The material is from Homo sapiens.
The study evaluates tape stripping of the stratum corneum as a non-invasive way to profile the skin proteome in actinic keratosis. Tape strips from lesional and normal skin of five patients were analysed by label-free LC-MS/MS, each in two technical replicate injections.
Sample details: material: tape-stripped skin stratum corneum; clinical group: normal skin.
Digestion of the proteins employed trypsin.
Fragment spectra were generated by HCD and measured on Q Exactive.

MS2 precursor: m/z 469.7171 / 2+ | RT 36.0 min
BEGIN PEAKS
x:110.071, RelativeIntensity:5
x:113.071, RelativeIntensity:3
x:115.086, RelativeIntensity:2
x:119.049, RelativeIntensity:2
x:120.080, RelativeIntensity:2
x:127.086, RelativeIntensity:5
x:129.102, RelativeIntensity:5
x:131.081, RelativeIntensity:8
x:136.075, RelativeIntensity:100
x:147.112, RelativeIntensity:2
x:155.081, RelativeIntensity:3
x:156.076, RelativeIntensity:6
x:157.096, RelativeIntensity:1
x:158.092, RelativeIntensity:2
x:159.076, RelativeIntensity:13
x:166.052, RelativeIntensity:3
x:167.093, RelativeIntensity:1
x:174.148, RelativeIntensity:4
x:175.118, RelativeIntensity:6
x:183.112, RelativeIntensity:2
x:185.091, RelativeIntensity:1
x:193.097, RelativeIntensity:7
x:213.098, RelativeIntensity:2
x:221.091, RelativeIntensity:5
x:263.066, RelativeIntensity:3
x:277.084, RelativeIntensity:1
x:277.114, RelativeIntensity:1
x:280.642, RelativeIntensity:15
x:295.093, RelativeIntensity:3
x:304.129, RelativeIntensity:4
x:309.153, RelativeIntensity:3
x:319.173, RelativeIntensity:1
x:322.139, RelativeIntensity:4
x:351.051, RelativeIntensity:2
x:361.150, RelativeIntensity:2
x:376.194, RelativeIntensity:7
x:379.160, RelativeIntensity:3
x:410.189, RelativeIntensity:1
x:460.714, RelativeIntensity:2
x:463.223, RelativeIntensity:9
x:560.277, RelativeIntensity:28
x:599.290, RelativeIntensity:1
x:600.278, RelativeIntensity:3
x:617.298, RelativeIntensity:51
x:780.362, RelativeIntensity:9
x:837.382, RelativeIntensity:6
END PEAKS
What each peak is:
* 127.086 = internal-GP-CO
* 131.081 = a2
* 136.075 = immonium Y
* 155.081 = internal-GP
* 157.096 = internal-PS-CO
* 158.092 = y1-NH3
* 159.076 = b2
* 175.118 = y1
* 185.091 = internal-PS
* 193.097 = internal-GY-CO
* 221.091 = internal-GY
* 280.642 = y6++
* 304.129 = b3-H2O
* 309.153 = y7++
* 319.173 = y3
* 322.139 = b3
* 361.150 = b4-H2O
* 376.194 = y4
* 379.160 = b4
* 410.189 = y9-H2O++
* 460.714 = precursor-H2O++
* 463.223 = y5
* 560.277 = y6
* 599.290 = y7-H2O
* 617.298 = y7
* 780.362 = y8
* 837.382 = y9
Putative IDs:
#1 TGYGPSGGSR | 99%
Modifications: none
Monoisotopic mass: 937.4254 Da
Mass error: -6.1 ppm
Taxon: Homo sapiens
Measured neutral mass: 937.420 Da